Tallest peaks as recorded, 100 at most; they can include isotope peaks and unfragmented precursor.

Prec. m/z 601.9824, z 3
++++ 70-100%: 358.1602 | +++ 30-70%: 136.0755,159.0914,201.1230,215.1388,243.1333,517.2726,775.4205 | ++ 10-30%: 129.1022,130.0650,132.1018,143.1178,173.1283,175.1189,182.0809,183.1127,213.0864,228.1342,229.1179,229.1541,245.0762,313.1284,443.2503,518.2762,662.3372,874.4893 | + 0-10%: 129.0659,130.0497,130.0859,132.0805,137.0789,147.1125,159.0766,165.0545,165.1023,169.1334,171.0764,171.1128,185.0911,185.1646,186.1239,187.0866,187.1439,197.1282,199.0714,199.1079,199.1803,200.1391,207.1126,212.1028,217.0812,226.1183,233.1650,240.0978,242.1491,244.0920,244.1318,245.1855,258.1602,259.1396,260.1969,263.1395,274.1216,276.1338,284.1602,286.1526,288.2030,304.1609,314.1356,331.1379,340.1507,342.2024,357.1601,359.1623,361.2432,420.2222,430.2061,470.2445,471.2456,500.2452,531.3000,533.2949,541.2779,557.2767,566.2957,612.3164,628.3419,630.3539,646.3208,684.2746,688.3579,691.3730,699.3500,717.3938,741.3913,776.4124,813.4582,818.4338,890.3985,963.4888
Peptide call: ISPVC(+57.02)LAASSTSIPSGTR (0.99)
Modifications: carbamidomethylation on C5; Elemental formula: C75H130N22O27S; Precursor mass error: +3.2 ppm; Bonds covered: 9 of 17; Protein's organism: Danio rerio; Order not fixed by the main ion series: I1-S2, P3-C5, L6-A7, A8-S10, S15-T17
Marked peaks:
| m/z | ion |
|---|---|
| 517.2726 | y5 |
| 201.1230 | b2 |
| 175.1189 | y1 |
| 183.1127 | b2-H2O |
| 518.2762 | y5 iso1 |
| 173.1283 | a2 |
| 717.3938 | y7 |
| 259.1396 | y5^2 |
| 500.2452 | y5-NH3 |
| 420.2222 | y4 |
| 258.1602 | y2-H2O |
| 630.3539 | y6 |
| 741.3913 | b7 |
| 818.4338 | y8 |
| 557.2767 | b5 |

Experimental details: Taxon: Danio rerio. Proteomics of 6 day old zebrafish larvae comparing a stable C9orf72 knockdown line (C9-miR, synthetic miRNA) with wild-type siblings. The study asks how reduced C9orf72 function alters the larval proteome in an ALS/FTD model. Proteins were cut into peptides with trypsin. Mass spectrometer: Q Exactive.